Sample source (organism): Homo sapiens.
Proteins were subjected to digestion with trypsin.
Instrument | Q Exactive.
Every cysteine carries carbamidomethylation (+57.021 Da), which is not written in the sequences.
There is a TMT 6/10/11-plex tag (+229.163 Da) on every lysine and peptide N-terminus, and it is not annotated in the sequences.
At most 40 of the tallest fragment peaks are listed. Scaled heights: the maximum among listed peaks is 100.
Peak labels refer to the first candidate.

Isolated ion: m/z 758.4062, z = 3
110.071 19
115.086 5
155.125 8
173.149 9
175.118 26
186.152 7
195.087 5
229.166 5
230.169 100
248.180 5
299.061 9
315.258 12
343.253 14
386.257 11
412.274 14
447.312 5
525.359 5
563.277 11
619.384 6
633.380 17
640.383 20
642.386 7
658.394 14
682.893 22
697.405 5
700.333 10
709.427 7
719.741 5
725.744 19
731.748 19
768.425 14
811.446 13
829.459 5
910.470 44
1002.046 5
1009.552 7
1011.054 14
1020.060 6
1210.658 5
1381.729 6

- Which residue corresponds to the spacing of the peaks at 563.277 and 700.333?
  The gap amounts to 137.056; the matching residue is histidine (H) at residue mass 137.059.

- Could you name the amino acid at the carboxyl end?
  Arginine, written R.

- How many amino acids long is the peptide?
  Residue count: 16.

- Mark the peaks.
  {"230.169": "intact tag", "910.470": "y8", "175.118": "y1", "682.893": "y10^2+", "640.383": "b4-H3PO4", "110.071": "imm(H)", "725.744": "precursor-H3PO4^3+", "633.380": "b8-H3PO4^2+", "343.253": "b1", "768.425": "y12^2+", "412.274": "b2-H3PO4", "811.446": "b6-H3PO4", "315.258": "a1", "563.277": "y5", "700.333": "y6", "525.359": "b3-H3PO4", "697.405": "b5-H3PO4", "195.087": "HG internal"}

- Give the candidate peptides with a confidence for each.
  LS(ph)LDGNPKPIHGTTER
Probability: 99%

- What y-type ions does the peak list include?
  y1, y5, y6, y8, y10 and y12.